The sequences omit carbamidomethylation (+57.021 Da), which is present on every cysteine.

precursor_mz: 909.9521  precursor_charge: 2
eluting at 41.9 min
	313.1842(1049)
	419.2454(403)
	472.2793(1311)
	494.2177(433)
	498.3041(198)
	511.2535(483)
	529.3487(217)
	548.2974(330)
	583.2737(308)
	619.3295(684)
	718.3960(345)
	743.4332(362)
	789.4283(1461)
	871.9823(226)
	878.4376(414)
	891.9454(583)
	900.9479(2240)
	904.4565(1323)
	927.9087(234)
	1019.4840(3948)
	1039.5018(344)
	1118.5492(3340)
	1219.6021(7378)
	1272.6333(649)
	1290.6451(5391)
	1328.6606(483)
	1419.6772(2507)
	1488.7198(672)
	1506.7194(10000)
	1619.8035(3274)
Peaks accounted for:
- 313.1842: b3
- 419.2454: y3
- 511.2535: b5-H2O
- 583.2737: b6-NH3
- 619.3295: y5
- 718.3960: y6
- 789.4283: y7
- 900.9479: p-H2O^2
- 904.4565: y8
- 1019.4840: y9
- 1118.5492: y10
- 1219.6021: y11
- 1272.6333: y12-H2O
- 1290.6451: y12
- 1419.6772: y13
- 1488.7198: y14-H2O
- 1506.7194: y14
- 1619.8035: y15
Sequences that fit: {"QAISEATVDDAVAEIMR": 0.99}
Formula: C75H127N21O29S; Matched intensity: 90%; Cleavages seen: 12 of 16; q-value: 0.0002; Precursor neutral mass: 1817.890 Da; Order not shown by the fragments: Q1-A2, A13-E14, I15-R17

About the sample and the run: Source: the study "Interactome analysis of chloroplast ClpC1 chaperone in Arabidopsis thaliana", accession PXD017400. Sampled organism(s): Arabidopsis thaliana. Strep-Tactin XT affinity purification, SDS-PAGE, 6 gel slices per lane, in-gel trypsin digestion, nanoLC C18 100 min gradient, Q Exactive data-dependent MS/MS. The sample: material: rosette leaf, StrepTactin affinity eluate. Peptides were produced with trypsin as the protease. Note that the instrument was Q Exactive.